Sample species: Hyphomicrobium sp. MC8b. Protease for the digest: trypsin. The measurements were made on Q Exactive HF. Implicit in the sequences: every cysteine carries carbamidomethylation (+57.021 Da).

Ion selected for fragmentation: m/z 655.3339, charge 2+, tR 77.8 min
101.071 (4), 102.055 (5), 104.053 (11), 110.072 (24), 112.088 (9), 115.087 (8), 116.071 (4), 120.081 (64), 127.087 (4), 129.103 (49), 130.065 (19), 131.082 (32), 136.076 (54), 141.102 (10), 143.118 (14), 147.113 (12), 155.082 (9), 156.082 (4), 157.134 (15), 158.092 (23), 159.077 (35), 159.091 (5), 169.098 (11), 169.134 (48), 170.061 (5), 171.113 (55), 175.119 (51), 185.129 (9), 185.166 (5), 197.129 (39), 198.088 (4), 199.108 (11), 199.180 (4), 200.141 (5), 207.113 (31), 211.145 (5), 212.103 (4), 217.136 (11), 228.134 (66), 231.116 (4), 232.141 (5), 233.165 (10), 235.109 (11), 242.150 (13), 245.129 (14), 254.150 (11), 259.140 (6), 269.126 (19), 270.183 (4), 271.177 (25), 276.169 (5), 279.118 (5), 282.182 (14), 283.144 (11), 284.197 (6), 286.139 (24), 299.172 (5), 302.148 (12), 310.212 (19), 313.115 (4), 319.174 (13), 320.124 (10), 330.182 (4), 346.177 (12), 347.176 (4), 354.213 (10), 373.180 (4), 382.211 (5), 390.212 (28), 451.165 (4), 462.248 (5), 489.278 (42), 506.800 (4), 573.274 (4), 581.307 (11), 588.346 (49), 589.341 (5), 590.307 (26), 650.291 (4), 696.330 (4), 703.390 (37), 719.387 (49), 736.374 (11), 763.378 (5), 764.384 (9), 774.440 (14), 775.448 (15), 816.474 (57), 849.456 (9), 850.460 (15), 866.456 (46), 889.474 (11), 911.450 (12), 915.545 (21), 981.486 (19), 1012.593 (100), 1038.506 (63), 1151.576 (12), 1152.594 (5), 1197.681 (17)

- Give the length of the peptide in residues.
  Residue count: 13.

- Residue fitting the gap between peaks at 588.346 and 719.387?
  Between the peaks lies a gap of 131.041, matching methionine (M), for which the residue mass is 131.040.

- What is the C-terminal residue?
  Arginine, i.e. R.

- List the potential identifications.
  SALGDFMVVASGR
Confidence: 0.99

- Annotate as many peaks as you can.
  imm(F) (120.081), y10 (1038.506), y1 (175.119), y6 (588.346), y7 (719.387), y8 (866.456), y5 (489.278), b2 (159.077), a2 (131.082), y4 (390.212), internal LGD (286.139), y1-NH3 (158.092), y9 (981.486), internal ALG (242.150), y3 (319.174), y3-NH3 (302.148), b3-H2O (254.150), imm(M) (104.053), internal GDF (320.124), imm(R-NH3) (112.088), y2 (232.141), internal VVA (270.183), b6-H2O (573.274), y4-NH3 (373.180), internal MVV (330.182), internal GDFM (451.165)

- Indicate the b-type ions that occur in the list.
  b2.

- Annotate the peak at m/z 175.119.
  m/z 175.119 is due to y1, that is, the last residue (R), charge 1+.

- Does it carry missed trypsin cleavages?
  It has none.